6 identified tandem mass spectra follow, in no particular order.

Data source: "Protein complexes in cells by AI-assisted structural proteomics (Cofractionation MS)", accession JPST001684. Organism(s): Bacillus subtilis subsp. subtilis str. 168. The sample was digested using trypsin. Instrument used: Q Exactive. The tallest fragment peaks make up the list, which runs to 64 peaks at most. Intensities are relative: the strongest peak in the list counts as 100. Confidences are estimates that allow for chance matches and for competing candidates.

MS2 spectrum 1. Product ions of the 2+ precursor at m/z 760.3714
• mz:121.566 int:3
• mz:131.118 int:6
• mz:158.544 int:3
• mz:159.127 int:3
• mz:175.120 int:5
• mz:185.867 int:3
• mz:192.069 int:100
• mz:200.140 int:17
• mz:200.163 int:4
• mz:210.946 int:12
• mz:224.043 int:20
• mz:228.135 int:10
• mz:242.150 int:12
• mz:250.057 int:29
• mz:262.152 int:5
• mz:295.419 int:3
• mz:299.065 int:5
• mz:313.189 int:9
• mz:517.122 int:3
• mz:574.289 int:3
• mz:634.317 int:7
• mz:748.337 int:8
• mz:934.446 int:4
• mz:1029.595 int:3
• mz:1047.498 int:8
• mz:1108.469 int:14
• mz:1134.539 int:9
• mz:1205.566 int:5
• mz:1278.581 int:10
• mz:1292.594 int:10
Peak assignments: y1 = 175.12, y2 = 262.15, y6 = 574.29, y7 = 748.34, y9 = 934.45, y10 = 1108.47, y12 = 1278.58, b2 = 242.15, b3 = 313.19
Assignment: LQAVC[+71.0371]SVC[+71.0371]GSPASR 90%
Measured neutral mass: 1518.728 Da

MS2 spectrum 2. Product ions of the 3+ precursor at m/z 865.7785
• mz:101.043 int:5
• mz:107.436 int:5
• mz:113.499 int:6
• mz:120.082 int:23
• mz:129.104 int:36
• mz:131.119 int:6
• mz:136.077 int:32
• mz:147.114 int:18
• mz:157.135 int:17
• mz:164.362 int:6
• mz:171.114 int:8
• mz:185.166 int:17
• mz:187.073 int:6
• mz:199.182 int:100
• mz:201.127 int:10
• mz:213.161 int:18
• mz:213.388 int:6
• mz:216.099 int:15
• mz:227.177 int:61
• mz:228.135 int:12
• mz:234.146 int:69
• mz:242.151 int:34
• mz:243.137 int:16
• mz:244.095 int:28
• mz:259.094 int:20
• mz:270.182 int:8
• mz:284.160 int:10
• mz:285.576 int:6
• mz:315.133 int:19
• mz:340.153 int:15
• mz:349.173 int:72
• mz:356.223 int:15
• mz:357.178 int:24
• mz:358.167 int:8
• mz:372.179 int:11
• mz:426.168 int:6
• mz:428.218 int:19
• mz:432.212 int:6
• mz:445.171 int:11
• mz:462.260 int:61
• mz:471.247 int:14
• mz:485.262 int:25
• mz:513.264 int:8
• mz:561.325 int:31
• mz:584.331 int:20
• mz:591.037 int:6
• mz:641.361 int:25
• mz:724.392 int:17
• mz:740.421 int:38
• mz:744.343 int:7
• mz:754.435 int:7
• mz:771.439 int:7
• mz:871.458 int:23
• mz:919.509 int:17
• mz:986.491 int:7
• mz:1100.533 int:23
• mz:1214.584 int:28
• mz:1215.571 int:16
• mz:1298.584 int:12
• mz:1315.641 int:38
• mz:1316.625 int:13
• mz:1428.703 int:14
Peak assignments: y1 = 147.11, y2 = 234.15, y3 = 349.17, y4 = 462.26, y5 = 561.33, y6 = 724.39, y7 = 871.46, y8 = 986.49, y9 = 1100.53, y10 = 1214.58, y11 = 1315.64, y12 = 1428.70, b2 = 227.18, b3 = 356.22, b4 = 485.26, b5 = 584.33, b6 = 641.36, b7 = 740.42, y1-H2O = 129.10, y11-NH3 = 1298.58, a2 = 199.18, int. VI-CO = 185.17, int. DA = 187.07, int. VI = 213.16, int. TN = 216.10, int. IQ = 242.15, int. LE = 243.14, int. QD = 244.10, int. EE = 259.09, int. GVI = 270.18, int. QDA = 315.13, int. IQD = 357.18, int. LEE = 372.18, int. DFY = 426.17, int. IQDA = 428.22, int. TNND = 445.17, int. LEEV = 471.25, Imm-F = 120.08, Imm-Y = 136.08
Assignment: LLEEVGVIQDALTNNDFYVIDSK 99%
Modifications: none | Chemical formula: C116H183N27O40 | Monoisotopic mass: 2594.3116 Da | Measured neutral mass: 2594.314 Da

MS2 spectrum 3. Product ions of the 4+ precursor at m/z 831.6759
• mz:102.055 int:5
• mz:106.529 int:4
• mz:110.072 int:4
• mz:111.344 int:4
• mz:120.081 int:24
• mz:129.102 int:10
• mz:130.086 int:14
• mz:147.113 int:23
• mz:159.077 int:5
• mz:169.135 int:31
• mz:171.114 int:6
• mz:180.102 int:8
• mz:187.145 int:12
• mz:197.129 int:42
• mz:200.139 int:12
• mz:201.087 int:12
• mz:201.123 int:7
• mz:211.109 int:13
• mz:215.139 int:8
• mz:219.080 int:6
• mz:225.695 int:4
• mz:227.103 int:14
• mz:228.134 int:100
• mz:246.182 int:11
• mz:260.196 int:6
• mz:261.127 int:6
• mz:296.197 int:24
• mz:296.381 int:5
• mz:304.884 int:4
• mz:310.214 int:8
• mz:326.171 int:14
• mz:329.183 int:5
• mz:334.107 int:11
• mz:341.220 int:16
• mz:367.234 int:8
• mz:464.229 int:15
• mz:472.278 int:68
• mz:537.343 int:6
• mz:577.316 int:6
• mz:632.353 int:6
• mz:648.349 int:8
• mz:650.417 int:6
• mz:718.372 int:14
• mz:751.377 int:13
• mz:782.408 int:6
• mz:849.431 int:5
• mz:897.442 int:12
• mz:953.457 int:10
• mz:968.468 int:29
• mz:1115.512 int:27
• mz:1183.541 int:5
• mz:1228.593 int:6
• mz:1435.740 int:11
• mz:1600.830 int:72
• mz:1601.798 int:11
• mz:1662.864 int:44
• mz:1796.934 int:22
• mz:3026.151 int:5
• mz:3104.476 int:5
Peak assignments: y1 = 147.11, y2 = 246.18, y4 = 472.28, y6 = 782.41, y7 = 897.44, y8 = 968.47, y9 = 1115.51, y10 = 1228.59, b2 = 215.14, b3 = 329.18, b12 2+ = 751.38, b13 = 1600.83, b14 2+ = 849.43, b15 = 1796.93, y1-H2O = 129.10, y1-NH3 = 130.09, b2-H2O = 197.13, a2 = 187.15, int. VA = 171.11, int. IN-CO = 200.14, int. AE = 201.09, int. M[Oxidation]A = 219.08, int. PE = 227.10, int. IN = 228.13, int. IM[Oxidation] = 261.13, int. VPV = 296.20, int. LVP = 310.21, int. PEV = 326.17, int. M[Oxidation]AD = 334.11, int. INI = 341.22, int. PVVA = 367.23, Imm-E = 102.06, Imm-H = 110.07, Imm-F = 120.08
Assignment: TINIHRPFM[Oxidation]FDLVPVVAEIM[Oxidation]ADFYPEVK 99%
Modifications: oxidation on M9 and oxidation on M20 | Chemical formula: C155H235N35O42S2 | Monoisotopic mass: 3322.6770 Da | Measured neutral mass: 3322.674 Da

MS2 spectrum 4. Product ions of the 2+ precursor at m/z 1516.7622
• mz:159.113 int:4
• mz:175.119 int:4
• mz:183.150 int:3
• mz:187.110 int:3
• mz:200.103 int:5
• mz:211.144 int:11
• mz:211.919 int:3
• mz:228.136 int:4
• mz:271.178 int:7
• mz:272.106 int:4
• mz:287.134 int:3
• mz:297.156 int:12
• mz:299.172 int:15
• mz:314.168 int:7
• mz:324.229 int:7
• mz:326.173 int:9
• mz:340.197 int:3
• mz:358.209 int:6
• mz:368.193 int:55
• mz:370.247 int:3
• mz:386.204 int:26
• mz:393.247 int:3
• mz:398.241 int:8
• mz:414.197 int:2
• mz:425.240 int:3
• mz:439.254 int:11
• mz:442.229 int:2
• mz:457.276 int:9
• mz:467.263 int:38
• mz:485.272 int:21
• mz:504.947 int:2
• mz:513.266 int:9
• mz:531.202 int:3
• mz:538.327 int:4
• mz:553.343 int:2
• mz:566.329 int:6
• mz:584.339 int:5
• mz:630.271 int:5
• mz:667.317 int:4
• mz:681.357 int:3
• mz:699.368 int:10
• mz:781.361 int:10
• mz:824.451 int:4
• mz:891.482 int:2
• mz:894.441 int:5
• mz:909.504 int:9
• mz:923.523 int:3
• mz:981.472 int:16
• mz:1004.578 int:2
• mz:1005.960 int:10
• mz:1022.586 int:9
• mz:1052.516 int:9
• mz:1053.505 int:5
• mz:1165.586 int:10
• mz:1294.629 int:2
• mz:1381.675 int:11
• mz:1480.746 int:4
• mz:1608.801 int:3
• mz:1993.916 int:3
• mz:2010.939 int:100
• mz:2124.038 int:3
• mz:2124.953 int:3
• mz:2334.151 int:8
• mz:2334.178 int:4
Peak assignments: y1 = 175.12, y5 = 667.32, y6 = 781.36, y7 = 894.44, y8 = 981.47, y9 = 1052.52, y10 = 1165.59, y11 = 1294.63, y12 = 1381.68, y13 = 1480.75, y14 = 1608.80, y17 = 2010.94, y17 2+ = 1005.96, y18 = 2124.04, y20 = 2334.15, b2 = 187.11, b5 = 386.20, b6 = 485.27, b7 = 584.34, b8 = 699.37, b10 = 909.50, b11 = 1022.59, y17-NH3 = 1993.92, y18-H2O 2+ = 1053.51, b4-H2O = 297.16, b5-H2O = 368.19, b6-H2O = 467.26, b7-H2O = 566.33, b8-H2O = 681.36, b10-H2O = 891.48, b11-H2O = 1004.58, a2 = 159.11, a5 = 358.21, a6 = 457.28, int. PL-CO = 183.15, int. AGA = 200.10, int. PL = 211.14, int. QV = 228.14, int. PC[+71.0371] = 272.11, int. VAGA = 299.17, int. VVD = 314.17, int. PLL = 324.23, int. DPL = 326.17, int. VDPL = 425.24, int. DPLL = 439.25, int. PC[+71.0371]MQ = 531.20, int. PC[+71.0371]MQV = 630.27
Assignment: SVAGAVVDPLLPC[+71.0371]MQVSELASLNNNTYR 90%
Measured neutral mass: 3031.510 Da

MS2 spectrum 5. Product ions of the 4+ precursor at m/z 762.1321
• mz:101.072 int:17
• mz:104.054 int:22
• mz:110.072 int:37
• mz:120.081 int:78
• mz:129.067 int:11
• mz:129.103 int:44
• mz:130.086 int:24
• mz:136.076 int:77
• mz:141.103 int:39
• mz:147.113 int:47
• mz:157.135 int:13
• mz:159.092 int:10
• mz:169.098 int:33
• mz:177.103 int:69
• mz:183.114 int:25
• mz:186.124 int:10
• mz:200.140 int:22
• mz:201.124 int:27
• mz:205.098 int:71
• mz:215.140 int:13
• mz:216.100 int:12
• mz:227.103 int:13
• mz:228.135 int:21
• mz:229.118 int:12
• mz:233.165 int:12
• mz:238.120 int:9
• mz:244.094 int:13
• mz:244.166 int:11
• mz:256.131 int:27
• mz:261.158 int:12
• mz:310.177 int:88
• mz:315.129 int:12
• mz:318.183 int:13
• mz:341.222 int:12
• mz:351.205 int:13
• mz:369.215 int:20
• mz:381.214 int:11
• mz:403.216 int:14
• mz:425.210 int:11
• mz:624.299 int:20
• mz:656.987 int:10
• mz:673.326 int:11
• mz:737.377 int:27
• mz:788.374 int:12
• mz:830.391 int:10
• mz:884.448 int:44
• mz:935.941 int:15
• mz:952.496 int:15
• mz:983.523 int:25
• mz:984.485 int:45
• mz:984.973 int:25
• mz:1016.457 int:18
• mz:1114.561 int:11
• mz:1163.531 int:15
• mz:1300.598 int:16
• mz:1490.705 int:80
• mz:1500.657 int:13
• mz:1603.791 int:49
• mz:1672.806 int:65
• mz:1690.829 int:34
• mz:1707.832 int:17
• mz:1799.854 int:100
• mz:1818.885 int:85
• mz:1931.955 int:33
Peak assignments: y1 = 147.11, y2 = 310.18, y3 = 381.21, y5 = 624.30, y6 = 737.38, y7 = 884.45, y8 = 983.52, y9 = 1114.56, b2 = 201.12, b13 = 1490.71, b14 = 1603.79, b15 = 1690.83, b16 = 1818.89, b17 = 1931.96, y1-H2O = 129.10, y1-NH3 = 130.09, b2-H2O = 183.11, b15-H2O = 1672.81, int. IN-CO = 200.14, int. NT = 216.10, int. IN = 228.14, int. FI-CO = 233.17, int. NE = 244.09, int. FI = 261.16, int. NEA = 315.13, Imm-Q = 101.07, Imm-M = 104.05, Imm-H = 110.07, Imm-F = 120.08, Imm-Y = 136.08
Assignment: VTDHYEGLRFNTGISQLMVFINEAYK 99%
Modifications: none | Chemical formula: C138H209N35O41S | Monoisotopic mass: 3044.5066 Da | Measured neutral mass: 3044.499 Da

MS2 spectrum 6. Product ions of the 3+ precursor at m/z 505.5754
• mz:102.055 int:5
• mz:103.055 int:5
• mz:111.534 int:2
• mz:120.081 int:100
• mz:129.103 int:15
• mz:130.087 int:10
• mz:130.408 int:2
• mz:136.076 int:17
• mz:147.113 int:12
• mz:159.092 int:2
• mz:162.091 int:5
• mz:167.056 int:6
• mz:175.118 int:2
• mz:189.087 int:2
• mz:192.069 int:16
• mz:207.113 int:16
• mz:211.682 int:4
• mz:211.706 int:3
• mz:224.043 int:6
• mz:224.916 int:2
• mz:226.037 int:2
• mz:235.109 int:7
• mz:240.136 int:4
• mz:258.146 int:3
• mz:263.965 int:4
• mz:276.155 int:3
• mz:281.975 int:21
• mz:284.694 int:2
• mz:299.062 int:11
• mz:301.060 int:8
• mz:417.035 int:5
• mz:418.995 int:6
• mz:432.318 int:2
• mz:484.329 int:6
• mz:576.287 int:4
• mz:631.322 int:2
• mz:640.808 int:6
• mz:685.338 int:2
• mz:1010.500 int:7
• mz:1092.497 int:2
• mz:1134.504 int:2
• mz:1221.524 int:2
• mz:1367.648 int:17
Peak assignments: y1 = 147.11, y2 = 276.16, y9 2+ = 576.29, y10 2+ = 640.81, y11 = 1367.65, b2 = 235.11, y1-H2O = 129.10, y1-NH3 = 130.09, y2-H2O = 258.15, a2 = 207.11, Imm-E = 102.06, Imm-F = 120.08, Imm-Y = 136.08
Assignment: FSEEEIRNAYEK 90%
Modifications: none | Chemical formula: C66H99N17O24 | Monoisotopic mass: 1513.7049 Da | Measured neutral mass: 1513.704 Da